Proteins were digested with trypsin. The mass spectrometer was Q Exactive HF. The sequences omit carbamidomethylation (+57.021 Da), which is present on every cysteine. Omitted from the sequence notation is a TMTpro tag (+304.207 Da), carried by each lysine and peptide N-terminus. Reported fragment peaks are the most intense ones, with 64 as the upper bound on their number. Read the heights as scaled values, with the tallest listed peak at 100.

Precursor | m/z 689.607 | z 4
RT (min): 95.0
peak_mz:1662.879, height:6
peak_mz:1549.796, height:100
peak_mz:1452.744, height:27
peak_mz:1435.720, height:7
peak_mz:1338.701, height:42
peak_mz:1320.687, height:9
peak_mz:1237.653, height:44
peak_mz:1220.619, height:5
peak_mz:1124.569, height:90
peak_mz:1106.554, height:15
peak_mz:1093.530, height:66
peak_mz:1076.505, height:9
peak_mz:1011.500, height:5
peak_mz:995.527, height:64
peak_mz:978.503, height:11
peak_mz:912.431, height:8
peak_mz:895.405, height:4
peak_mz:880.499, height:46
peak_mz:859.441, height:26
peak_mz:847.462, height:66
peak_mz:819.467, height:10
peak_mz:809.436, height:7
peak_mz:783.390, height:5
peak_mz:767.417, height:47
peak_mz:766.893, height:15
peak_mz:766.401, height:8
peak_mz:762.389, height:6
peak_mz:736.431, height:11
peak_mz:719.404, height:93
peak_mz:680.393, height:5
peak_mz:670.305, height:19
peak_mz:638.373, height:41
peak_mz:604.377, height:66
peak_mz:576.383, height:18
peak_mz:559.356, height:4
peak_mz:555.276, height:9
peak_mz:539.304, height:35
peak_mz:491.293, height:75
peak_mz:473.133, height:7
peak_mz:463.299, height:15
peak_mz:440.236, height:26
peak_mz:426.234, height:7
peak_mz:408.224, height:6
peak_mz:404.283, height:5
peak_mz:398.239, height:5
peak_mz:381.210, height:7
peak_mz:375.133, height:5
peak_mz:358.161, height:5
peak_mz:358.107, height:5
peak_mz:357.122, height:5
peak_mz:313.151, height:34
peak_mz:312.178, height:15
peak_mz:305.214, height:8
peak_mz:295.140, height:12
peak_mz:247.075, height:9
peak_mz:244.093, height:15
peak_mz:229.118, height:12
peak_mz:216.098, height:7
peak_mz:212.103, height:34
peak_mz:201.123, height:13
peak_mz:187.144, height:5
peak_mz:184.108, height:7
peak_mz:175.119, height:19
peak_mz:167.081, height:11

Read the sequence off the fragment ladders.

Precursor m/z = 689.607, charge = 4+, neutral mass = 2754.399 Da.

Reading the y ions from the C-terminus, with water plus a proton (19.018) as the start:
y1 175.119: +156.101 = R
y2 312.178: +137.059 = H
y3 440.236: +128.058 = Q
y4 539.304: +99.068 = V
y5 638.373: +99.069 = V
y6 767.417: +129.044 = E
y7 880.499: +113.082 = L/I
y8 995.527: +115.028 = D
y9 1124.569: +129.042 = E
y10 1237.653: +113.084 = L/I
y11 1338.701: +101.048 = T
y12 1452.744: +114.043 = N
y13 1549.796: +97.052 = P
y14 1662.879: +113.083 = L/I
What remains between the final y ion and the whole peptide (MH+)? 1092.53 = a gap of unknown composition

b series (read from the N-terminus; start 1.007, a proton):
b1 491.293: +490.286 = W with the terminal +304.21
b2 604.377: +113.084 = L/I
b3 719.404: +115.027 = D
b4 847.462: +128.058 = Q
b5 978.503: +131.041 = M
b6 1093.530: +115.027 = D

The matched peptide reads WLDQMDIPNTLEDLEVVQHR and has a calculated mass of 2754.397 Da. Caveat: nothing in these steps tells L from I.

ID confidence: secure
Fragment ions: 175.119 y1, 184.108 int PN-CO, 201.123 int LD-CO, 212.103 int PN, 216.098 int NT, 229.118 int LD, 244.093 int DQ, 247.075 int MD, 295.140 int PNT-H2O, 305.214 cleaved tag, 312.178 y2, 313.151 int PNT, 358.161 int LED, 375.133 int DQM, 426.234 int IPNT, 440.236 y3, 463.299 a1, 491.293 b1, 539.304 y4, 555.276 int PNTLE, 576.383 a2, 604.377 b2, 638.373 y5, 670.305 int PNTLED, 719.404 b3, 766.401 y13-H2O²⁺, 766.893 y13-NH3²⁺, 767.417 y6, 819.467 a4, 847.462 b4, 880.499 y7, 978.503 b5, 995.527 y8, 1093.530 b6, 1106.554 y9-H2O, 1124.569 y9, 1220.619 y10-NH3, 1237.653 y10, 1320.687 y11-H2O, 1338.701 y11, 1435.720 y12-NH3, 1452.744 y12, 1549.796 y13, 1662.879 y14